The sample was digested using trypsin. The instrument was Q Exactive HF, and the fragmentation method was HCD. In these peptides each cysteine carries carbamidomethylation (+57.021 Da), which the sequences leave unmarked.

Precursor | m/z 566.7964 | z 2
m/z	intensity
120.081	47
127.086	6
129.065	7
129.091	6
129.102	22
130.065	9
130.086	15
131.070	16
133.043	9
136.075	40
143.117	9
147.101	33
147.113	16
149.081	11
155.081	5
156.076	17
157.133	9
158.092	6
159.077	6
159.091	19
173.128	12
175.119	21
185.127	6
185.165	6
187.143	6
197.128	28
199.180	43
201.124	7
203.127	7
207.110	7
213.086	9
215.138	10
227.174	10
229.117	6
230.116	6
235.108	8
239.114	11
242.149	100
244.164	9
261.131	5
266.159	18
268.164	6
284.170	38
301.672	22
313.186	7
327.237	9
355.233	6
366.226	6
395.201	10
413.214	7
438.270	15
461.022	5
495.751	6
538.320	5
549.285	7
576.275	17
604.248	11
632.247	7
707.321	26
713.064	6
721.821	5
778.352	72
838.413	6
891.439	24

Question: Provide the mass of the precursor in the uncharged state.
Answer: Taking the proton mass 1.00728 off the m/z and then multiplying by 2 gives 1131.578 Da.

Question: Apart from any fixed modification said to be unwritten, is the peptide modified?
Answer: Negative.

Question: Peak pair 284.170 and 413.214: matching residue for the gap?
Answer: A difference of 129.044 is observed; it matches glutamate (E), residue mass 129.043.

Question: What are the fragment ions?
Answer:
* 129.065 = b2
* 129.102 = y1-H2O
* 130.086 = y1-NH3
* 136.075 = immonium Y
* 147.113 = y1
* 242.149 = b3
* 266.159 = y2-H2O
* 284.170 = y2
* 327.237 = a4
* 355.233 = b4
* 395.201 = y3-H2O
* 413.214 = y3
* 576.275 = y4
* 707.321 = y5
* 778.352 = y6
* 891.439 = y7

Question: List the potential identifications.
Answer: GALIAMYEHK
Confidence: 0.99
Runners-up: none

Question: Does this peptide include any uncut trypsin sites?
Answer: No site was missed.